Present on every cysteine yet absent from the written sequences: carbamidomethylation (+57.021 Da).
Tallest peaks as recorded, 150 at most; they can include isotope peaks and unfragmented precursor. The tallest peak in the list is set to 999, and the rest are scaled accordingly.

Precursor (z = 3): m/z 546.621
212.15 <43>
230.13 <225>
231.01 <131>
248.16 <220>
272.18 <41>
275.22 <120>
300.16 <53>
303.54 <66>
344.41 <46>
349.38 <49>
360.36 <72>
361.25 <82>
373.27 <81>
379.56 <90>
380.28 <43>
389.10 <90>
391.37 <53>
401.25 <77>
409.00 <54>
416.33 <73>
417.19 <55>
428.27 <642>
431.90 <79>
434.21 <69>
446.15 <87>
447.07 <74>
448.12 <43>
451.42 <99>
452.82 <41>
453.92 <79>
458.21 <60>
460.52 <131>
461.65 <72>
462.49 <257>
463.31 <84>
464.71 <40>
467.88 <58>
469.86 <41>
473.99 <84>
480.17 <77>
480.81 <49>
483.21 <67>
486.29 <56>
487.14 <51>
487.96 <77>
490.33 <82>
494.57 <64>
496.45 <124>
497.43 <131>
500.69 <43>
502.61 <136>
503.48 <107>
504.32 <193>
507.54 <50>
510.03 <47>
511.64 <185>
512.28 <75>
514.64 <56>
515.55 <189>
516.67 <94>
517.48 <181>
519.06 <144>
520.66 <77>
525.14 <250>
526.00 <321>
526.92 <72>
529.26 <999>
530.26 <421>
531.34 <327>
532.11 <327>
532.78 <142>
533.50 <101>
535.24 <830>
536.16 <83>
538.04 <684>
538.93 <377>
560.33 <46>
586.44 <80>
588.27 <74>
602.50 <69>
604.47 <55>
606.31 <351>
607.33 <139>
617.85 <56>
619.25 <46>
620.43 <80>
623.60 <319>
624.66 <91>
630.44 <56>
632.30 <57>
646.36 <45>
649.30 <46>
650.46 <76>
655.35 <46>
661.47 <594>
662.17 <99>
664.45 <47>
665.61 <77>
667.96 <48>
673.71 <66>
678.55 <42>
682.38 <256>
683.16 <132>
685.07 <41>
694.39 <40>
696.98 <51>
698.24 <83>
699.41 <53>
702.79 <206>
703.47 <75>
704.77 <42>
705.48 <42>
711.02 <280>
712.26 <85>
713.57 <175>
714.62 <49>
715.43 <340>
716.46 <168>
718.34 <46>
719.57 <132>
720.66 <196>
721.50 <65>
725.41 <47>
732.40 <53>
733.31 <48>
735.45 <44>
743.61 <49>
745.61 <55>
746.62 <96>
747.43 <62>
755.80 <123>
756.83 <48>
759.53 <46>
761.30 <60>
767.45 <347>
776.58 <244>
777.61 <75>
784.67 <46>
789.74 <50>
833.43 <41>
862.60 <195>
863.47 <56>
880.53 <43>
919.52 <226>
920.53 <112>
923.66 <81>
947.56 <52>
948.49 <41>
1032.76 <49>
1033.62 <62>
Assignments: 275.22 y2, 606.31 y5, 719.57 y6, 776.58 y7, 389.10 y7^2, 923.66 y8, 462.49 y8^2, 586.44 b6, 715.43 b7, 862.60 b8, 919.52 b9, 460.52 b9^2, 682.38 b13^2, 746.62 b14^2, 373.27 y3-NH3, 497.43 b5-H2O, 607.33 y5 13C, 716.46 b7 13C, 777.61 y7 13C, 863.47 b8 13C, 920.53 b9 13C
Best hit: TGRSLAEFGLSEDKK 0.99
PTMs: none; Elemental formula: C70H116N20O25; Calculated monoisotopic mass: 1636.8420 Da; Backbone bonds with an ion: 7 of 14; Protein: UDP-N-acetylglucosamine--N-acetylmuramyl-(pentapeptide) pyrophosphoryl-undecaprenol N-acetylglucosamine transferase (murG, P37585); Location: 173-187; Protein's organism: Bacillus subtilis; Observed mass: 1636.841 Da

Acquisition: Sample origin: Bacillus subtilis subsp. subtilis str. 168. Conditions of this sample: strain: 168 trp+; material: cells; extract: Lys-C digest; method: LTQ Orbitrap Elite, CID. The spectra were recorded with CID fragmentation. MS2 resolution: low (0.5 m/z tolerance).